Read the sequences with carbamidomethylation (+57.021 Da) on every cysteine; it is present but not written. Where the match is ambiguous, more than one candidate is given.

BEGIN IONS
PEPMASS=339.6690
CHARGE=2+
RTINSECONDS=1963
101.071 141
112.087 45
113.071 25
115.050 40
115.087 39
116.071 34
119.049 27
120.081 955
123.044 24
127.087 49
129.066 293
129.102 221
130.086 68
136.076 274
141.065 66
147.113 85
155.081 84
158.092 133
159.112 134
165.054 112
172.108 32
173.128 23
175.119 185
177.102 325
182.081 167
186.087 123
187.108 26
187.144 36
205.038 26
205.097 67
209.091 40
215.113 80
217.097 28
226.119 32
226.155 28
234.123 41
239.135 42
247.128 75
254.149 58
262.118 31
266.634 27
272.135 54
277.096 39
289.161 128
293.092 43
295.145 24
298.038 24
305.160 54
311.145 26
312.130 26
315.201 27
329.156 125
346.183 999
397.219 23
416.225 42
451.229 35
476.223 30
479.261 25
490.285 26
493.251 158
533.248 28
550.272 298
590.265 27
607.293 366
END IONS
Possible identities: {"AGGFGGGR": "99%"}
Modified residues: none
Molecular formula: C28H43N11O9
Theoretical neutral mass: 677.3245 Da
Bond coverage: 6 of 7
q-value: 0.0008
Measured neutral mass: 677.323 Da
Annotated peaks: 101.071 a_2+, 112.087 Imm-R-NH3, 115.050 internal GG, 120.081 Imm-F, 129.066 b_2+, 158.092 a_3+, 175.119 y_1+, 177.102 internal GF-CO, 186.087 b_3+, 205.097 internal GF, 215.113 y_2-NH3+, 247.128 y_5++, 262.118 internal GGF, 272.135 y_3-NH3+, 289.161 y_3+, 329.156 y_4-NH3+, 346.183 y_4+, 476.223 y_5-NH3+, 493.251 y_5+, 533.248 y_6-NH3+, 550.272 y_6+, 590.265 y_7-NH3+, 607.293 y_7+

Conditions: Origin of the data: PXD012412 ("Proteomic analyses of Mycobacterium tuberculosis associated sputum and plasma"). Species in the dataset: Mycobacterium tuberculosis and Homo sapiens. Conditions of this sample: material: blood plasma; extract: FASP tryptic digest. Proteins were digested with trypsin. Instrument: Q Exactive; fragmentation: HCD.